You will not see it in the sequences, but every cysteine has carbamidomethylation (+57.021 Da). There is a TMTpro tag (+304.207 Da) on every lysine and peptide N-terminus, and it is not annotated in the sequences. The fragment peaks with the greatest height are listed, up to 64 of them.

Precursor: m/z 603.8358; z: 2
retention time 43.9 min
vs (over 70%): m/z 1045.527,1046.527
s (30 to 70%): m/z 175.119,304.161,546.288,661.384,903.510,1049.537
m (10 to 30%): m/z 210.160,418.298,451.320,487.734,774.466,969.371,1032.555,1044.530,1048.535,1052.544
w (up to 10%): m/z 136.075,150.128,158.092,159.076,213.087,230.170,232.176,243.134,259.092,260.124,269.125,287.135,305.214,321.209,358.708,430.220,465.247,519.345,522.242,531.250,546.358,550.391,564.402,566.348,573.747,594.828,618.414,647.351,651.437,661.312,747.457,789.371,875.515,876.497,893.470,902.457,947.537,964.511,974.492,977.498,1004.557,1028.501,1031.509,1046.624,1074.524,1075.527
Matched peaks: 546.288 is y_4 | 304.161 is y_2 | 661.384 is b_3 | 903.510 is b_5 | 175.119 is y_1 | 1032.555 is b_6 | 418.298 is b_1 | 774.466 is b_4 | 789.371 is y_6 | 594.828 is p-H2O++ | 158.092 is y_1-NH3 | 287.135 is y_2-NH3 | 546.358 is b_2 | 305.214 is tag ion | 875.515 is a_5 | 1004.557 is a_6 | 661.312 is y_5
Likeliest peptide: LQDLEER
Reliability: 98%
Formula: C45[13C]7H88N12[15N]2O18
Precursor mass error: -0.5 ppm
Share of listed intensity explained: 39%
Cleavages seen: 6 of 6
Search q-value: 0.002
Precursor neutral mass: 1205.657 Da

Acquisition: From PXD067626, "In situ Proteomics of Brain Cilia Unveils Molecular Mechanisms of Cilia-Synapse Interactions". Sample species: Mus musculus. For digestion, trypsin was used. Fragmentation type: HCD.